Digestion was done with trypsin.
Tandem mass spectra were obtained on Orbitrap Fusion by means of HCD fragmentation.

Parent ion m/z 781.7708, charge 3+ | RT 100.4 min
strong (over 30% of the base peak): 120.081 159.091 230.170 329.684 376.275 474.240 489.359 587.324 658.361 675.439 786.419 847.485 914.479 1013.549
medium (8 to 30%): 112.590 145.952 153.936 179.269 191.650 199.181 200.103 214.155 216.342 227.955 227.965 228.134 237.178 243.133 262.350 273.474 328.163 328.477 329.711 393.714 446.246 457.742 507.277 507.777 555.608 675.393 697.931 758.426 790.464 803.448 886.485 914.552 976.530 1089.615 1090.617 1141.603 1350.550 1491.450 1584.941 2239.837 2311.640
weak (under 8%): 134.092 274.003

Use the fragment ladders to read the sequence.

The 3+ precursor at m/z 781.7708 corresponds to a neutral mass of 2342.291 Da.

With water plus a proton (19.018) as the starting point, the y ladder from the C-terminus reads:
y1 376.275: +357.257 = K(+229.16)
y2 489.359: +113.084 = L/I
y3 675.439: +186.080 = W
y4 790.464: +115.025 = D
y5 847.485: +57.021 = G
y6 976.530: +129.045 = E
y7 1089.615: +113.085 = L/I
Step from the final y ion to the whole peptide (MH+): 1253.68 = a gap, left open

b-ion series, N-terminus onward, starting at 1.007 (a proton):
b2 474.240: +473.233 = possibly D + E, or M(+15.99) + P, after taking off the terminal +229.16
b3 587.324: +113.084 = L/I
b4 658.361: +71.037 = A
b5 786.419: +128.058 = Q
b6 914.479: +128.060 = Q
b7 1013.549: +99.070 = V
b8 1141.603: +128.054 = Q

Across the two ladders, b 1141.603 to the complement of y 1089.615: 113.09 = L/I

Sequence with mass gaps: (473.233 Da)LAQQVQLLEGDWLK[+229.1629]. L is written for L/I.

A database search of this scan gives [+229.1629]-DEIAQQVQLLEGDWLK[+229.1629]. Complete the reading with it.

Gap 473.233 -> [+229.1629]-DE (473.232)
Whole peptide: calculated 2342.289 Da, measured 2342.291.

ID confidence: firm, 99%
Assigned peaks: 159.091 is imm(W), 200.103 is int. AQ, 228.134 is int. QV, 230.170 is tag ion, 243.133 is int. EI, 328.163 is int. AQQ, 329.711 is y(3)-NH3++, 376.275 is y(1), 446.246 is a(2), 474.240 is b(2), 489.359 is y(2), 587.324 is b(3), 658.361 is b(4), 675.439 is y(3), 758.426 is a(5), 786.419 is b(5), 790.464 is y(4), 847.485 is y(5), 886.485 is a(6), 914.479 is b(6), 976.530 is y(6), 1013.549 is b(7), 1089.615 is y(7), 1090.617 is y(7) isotope, 1141.603 is b(8)